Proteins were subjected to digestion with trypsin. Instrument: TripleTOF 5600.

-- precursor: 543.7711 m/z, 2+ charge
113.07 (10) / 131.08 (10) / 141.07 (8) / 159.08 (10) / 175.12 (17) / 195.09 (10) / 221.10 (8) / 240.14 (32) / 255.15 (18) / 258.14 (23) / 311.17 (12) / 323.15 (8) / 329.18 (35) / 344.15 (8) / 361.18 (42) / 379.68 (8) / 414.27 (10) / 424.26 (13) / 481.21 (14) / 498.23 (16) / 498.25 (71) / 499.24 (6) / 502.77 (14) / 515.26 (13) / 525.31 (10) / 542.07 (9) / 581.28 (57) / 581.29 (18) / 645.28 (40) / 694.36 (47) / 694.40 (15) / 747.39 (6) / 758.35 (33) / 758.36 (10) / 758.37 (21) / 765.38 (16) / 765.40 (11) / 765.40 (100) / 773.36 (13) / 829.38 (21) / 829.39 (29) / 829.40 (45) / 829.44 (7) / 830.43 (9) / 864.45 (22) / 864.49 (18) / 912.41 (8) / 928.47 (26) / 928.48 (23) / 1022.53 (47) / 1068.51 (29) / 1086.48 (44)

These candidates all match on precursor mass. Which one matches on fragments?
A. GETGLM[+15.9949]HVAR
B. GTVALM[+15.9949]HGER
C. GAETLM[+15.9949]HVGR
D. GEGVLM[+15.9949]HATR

Candidate B, GTVALM[+15.9949]HGER.

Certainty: almost certain
What each peak is: 131.08 a2 | 141.07 b2-H2O | 159.08 b2 | 175.12 y1 | 195.09 internal HG | 240.14 b3-H2O | 258.14 b3 | 311.17 b4-H2O | 329.18 b4 | 344.15 y3-NH3 | 361.18 y3 | 379.68 y6++ | 424.26 b5-H2O | 481.21 y4-NH3 | 498.25 y4 | 515.26 y9++ | 525.31 b6-CH4SO | 581.28 y5-CH4SO | 645.28 y5 | 694.36 y6-CH4SO | 758.36 y6 | 765.38 b8-H2O | 765.40 y7-CH4SO | 829.40 y7 | 912.41 b9 | 928.47 y8